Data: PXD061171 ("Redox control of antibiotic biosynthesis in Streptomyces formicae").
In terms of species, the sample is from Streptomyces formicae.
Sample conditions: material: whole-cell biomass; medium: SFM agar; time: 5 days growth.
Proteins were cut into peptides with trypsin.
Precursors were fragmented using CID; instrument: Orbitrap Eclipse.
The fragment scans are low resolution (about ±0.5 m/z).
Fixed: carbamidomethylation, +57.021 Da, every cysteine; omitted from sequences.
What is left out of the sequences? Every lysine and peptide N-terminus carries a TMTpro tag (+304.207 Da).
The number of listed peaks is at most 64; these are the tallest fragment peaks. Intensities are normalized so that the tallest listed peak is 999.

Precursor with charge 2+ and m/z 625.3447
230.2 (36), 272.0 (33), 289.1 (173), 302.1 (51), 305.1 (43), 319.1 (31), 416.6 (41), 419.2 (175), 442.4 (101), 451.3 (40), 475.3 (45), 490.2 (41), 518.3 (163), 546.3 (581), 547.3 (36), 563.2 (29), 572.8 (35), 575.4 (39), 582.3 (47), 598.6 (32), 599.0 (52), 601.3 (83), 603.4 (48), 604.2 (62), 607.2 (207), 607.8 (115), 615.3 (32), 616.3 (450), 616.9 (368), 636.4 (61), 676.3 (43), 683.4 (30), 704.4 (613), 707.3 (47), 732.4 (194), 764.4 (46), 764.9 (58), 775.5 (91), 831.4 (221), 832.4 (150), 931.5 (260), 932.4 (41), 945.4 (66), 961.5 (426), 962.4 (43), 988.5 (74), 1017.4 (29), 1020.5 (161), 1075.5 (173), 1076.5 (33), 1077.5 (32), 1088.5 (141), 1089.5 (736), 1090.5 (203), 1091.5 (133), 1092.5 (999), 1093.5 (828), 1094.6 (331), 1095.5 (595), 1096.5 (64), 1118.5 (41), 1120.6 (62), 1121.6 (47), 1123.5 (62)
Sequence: NVGEAGVGSR - 99%
Modifications: only the fixed ones
Share of listed intensity explained: 32%
Bonds covered: 8 of 9
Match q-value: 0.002
From protein: Choice-of-anchor A family protein (KY5_0764, A0A291Q2F1)
Organism: Streptomyces formicae
Neutral mass: 1248.675 Da
Matched peaks:
230.2 36 ?
272.0 33 ?
289.1 173 ?
302.1 51 y3-NH3
305.1 43 ?
319.1 31 y3
416.6 41 ?
419.2 175 b1
442.4 101 ?
451.3 40 ?
475.3 45 y5
490.2 41 ?
518.3 163 b2
546.3 581 y6
547.3 36 ?
563.2 29 ?
572.8 35 ?
575.4 39 b3
582.3 47 ?
598.6 32 ?
599.0 52 ?
601.3 83 ?
603.4 48 ?
604.2 62 ?
607.2 207 ?
607.8 115 ?
615.3 32 ?
616.3 450 precursor-H2O++
616.9 368 ?
636.4 61 ?
676.3 43 a4
683.4 30 ?
704.4 613 b4
707.3 47 ?
732.4 194 y8
764.4 46 ?
764.9 58 ?
775.5 91 b5
831.4 221 y9
832.4 150 ?
931.5 260 b7
932.4 41 b7 M+1
945.4 66 ?
961.5 426 ?
962.4 43 ?
988.5 74 b8
1017.4 29 ?
1020.5 161 ?
1075.5 173 b9
1076.5 33 b9 M+1
1077.5 32 ?
1088.5 141 ?
1089.5 736 ?
1090.5 203 ?
1091.5 133 ?
1092.5 999 ?
1093.5 828 ?
1094.6 331 ?
1095.5 595 ?
1096.5 64 ?
1118.5 41 ?
1120.6 62 ?
1121.6 47 ?
1123.5 62 ?